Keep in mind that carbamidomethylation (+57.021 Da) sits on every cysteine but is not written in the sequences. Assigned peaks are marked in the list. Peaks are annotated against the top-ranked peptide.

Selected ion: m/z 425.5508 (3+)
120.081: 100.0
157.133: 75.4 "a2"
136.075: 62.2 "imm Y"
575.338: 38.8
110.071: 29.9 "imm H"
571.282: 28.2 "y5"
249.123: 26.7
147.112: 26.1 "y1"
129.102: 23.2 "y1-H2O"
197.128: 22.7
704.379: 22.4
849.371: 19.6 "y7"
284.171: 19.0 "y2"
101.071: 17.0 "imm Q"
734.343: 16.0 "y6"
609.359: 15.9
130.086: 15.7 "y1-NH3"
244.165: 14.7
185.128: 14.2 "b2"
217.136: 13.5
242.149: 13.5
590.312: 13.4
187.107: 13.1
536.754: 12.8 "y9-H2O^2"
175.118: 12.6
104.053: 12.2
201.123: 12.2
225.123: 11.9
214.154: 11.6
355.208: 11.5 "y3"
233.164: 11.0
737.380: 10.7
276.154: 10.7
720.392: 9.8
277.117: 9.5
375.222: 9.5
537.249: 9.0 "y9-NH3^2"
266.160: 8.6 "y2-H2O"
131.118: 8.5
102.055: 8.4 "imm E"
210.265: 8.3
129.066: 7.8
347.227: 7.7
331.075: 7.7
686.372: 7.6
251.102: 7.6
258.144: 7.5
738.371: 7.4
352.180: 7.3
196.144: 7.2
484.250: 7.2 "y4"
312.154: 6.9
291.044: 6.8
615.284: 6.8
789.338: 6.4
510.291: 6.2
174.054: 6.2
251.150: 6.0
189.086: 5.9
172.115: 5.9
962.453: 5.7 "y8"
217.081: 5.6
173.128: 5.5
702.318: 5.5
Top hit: AIQLDYSEAHK (secure)
Modified residues: none | Theoretical neutral mass: 1273.6303 Da | Error: +0.2 ppm | Intensity explained: 42% | Protein: 26S proteasome regulatory subunit RPN3 (LOC116304446, A0A6P8IS90) | Neutral mass: 1273.631 Da | Stretches of unproven order: A1-I2

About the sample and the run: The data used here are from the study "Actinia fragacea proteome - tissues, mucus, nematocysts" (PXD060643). This sample is of Actinia fragacea origin. The sample: material: nematocysts; extract: SDT buffer protein extract, trypsin digest. Protease used: trypsin. MS instrument: Q Exactive HF.